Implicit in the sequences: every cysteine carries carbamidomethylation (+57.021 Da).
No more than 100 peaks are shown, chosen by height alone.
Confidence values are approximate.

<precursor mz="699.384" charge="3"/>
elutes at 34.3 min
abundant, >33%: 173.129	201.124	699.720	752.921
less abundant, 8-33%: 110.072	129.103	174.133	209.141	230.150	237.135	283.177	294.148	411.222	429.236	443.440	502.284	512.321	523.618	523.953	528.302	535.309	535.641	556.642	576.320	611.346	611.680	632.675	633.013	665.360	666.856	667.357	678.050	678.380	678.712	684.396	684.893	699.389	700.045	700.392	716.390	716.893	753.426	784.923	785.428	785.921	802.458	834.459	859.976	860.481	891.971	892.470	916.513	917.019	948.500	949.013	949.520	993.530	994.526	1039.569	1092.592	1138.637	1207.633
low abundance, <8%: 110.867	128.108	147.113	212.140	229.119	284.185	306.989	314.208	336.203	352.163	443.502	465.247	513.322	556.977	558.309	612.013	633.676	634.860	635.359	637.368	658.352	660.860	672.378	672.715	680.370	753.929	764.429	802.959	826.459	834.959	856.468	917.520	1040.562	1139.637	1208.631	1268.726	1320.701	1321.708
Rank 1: SILDVHVNVGGRSSVPGKM[Oxidation]K (prob. 0.99)
PTMs: oxidation on M19 | Calculated mass: 2095.1208 Da | Protein's organism: Homo sapiens | Measured neutral mass: 2095.130 Da | Residues the ladder does not order: S1-I2, N8-V15, P16-K18
Matched peaks: 173.129: a2 | 201.124: b2 | 752.921: y15-64^2 | 512.321: y5-64 | 678.050: parent-64^3 | 283.177: internal PGK | 678.380: parent-64^3 M+1 | 129.103: y1-18 | 753.426: y15-64^2 M+1 | 666.856: y13^2 | 784.923: y15^2 | 948.500: y18^2 | 576.320: y5 | 684.396: y14-64^2 | 632.675: y18^3 | 429.236: b4 | 785.428: y15^2 M+1 | 294.148: y2 | 633.013: y18^3 M+1 | 678.712: parent-64^3 M+2 | 667.357: y13^2 M+1 | 892.470: y17^2 M+1 | 716.390: y14^2 | 684.893: y14-64^2 M+1 | 716.893: y14^2 M+1 | 230.150: y2-64 | 916.513: y18-64^2 | 834.459: y16^2 | 665.360: b6 | 110.072: imm. H | 891.971: y17^2 | 802.458: y16-64^2 | 917.019: y18-64^2 M+1 | 174.133: a2 M+1 | 528.302: b5 | 411.222: b4-18 | 634.860: y13-64^2 | 465.247: internal LDVH | 764.429: b7 | 314.208: b3 | 513.322: y5-64 M+1 | 336.203: internal VHV | 637.368: a6 | 658.352: y6-17 | 352.163: internal DVH | 917.520: y18-64^2 M+2 | 753.929: y15-64^2 M+2 | 802.959: y16-64^2 M+1 | 834.959: y16^2 M+1 | 635.359: y13-64^2 M+1 | 147.113: y1

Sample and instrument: Taxonomy: Homo sapiens. The fragmentation method was HCD.